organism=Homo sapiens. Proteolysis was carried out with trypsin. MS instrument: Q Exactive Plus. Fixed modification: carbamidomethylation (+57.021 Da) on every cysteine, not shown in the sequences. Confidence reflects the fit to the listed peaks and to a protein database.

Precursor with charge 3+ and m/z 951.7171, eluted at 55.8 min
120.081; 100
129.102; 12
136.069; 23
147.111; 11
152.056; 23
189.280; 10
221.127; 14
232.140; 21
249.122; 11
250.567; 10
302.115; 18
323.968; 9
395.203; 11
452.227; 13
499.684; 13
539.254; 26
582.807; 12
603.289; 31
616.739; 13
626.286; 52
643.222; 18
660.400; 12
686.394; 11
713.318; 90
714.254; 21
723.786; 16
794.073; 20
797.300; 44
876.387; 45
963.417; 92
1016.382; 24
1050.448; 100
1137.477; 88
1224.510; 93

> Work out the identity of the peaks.
- 232.140: y2 +GR
- 395.203: y3 +Y
- 452.227: y4 +G
- 539.254: y5 +S
- 626.286: y6 +S
- 713.318: y7 +S
- 876.387: y8 +Y
- 963.417: y9 +S
- 1050.448: y10 +S
- 1137.477: y11 +S
- 1224.510: y12 +S
- 643.222: b5
- 714.254: b6 +A
- 1016.382: b10
- 797.300: b7-18
- 499.684: b10-18^2
- 616.739: b12-18^2
- 221.127: int. TF-28
- 249.122: int. TF
- 120.081: Imm-F

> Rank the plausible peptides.
RGS(+79.97)FDATGSGFSMTFSSSSYSSSGYGR [near certain]

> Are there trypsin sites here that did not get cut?
1 left uncut: after R1.

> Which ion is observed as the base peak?
m/z 120.081 is Imm-F: the immonium ion of phenylalanine.

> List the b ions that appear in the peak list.
b5, b6 and b10.

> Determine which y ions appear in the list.
y2, y3, y4, y5, y6, y7, y8, y9, y10, y11 and y12.